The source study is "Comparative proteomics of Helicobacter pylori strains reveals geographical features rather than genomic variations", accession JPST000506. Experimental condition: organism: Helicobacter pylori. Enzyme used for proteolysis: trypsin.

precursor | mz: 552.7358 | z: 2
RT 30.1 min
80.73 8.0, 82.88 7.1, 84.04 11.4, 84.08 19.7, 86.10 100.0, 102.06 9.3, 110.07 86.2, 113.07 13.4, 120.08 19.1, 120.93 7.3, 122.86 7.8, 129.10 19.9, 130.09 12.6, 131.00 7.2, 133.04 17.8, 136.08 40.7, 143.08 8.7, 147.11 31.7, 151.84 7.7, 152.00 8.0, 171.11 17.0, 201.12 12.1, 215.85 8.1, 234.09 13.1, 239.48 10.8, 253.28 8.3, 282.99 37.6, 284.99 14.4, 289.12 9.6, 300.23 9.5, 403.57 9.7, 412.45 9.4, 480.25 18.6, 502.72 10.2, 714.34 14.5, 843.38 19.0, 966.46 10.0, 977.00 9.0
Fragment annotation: 147.11 y1 +K, 480.25 y4 +FGE, 714.34 y6 +YA, 843.38 y7 +E, 129.10 y1-H2O, 130.09 y1-NH3, 133.04 a1, 234.09 a2, 84.04 imm. E-H2O, 84.08 imm. K-NH3, 102.06 imm. E, 120.08 imm. F, 136.08 imm. Y
Candidates:
1) C(+57.02)TEYAFGEK (98%)
PTMs: carbamidomethylation on C1 | Formula: C48H69N11O17S | Bonds covered: 4 of 8